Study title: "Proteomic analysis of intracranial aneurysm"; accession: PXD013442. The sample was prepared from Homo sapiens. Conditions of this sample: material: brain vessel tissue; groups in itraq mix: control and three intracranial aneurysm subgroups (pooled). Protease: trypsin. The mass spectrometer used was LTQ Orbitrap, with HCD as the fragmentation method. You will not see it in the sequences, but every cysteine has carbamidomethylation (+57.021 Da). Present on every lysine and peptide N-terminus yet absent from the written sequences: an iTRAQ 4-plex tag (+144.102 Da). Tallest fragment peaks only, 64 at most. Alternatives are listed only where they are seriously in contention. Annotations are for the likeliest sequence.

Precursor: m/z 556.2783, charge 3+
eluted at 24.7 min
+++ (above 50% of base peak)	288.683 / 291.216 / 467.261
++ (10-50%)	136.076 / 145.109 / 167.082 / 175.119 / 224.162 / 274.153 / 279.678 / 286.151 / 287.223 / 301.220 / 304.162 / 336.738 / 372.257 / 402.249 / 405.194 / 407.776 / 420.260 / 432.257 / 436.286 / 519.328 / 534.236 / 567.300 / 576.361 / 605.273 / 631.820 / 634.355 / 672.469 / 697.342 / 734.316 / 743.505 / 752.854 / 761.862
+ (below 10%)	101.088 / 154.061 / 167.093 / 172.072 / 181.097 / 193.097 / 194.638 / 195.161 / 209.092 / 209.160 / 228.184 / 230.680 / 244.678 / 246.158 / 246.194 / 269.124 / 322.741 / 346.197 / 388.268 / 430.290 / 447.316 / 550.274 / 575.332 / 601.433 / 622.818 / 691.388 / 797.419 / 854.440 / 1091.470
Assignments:
291.216 y1
447.316 y2
224.162 y2++
576.361 y3
288.683 y3++
691.388 y4
346.197 y4++
467.261 y6++
567.300 y8++
631.820 y9++
697.342 y10++
274.153 b1
405.194 b2
534.236 b3
605.273 b4
734.316 b5
1091.470 b8
430.290 y2-NH3
279.678 y3-H2O++
622.818 y9-H2O++
246.158 a1
550.274 precursor-H2O+++
286.151 internal ER
145.109 tag ion
Proposed peptides:
1. EMEAELEDERK 99%
Mods: only the fixed ones | Molecular formula: C63[13C]6H115N17[15N]2O26S | Monoisotopic mass: 1665.8123 Da | Precursor mass error: +0.4 ppm | Intensity explained: 49% | Protein's organism: Homo sapiens | Order not fixed by the main ion series: L6-E7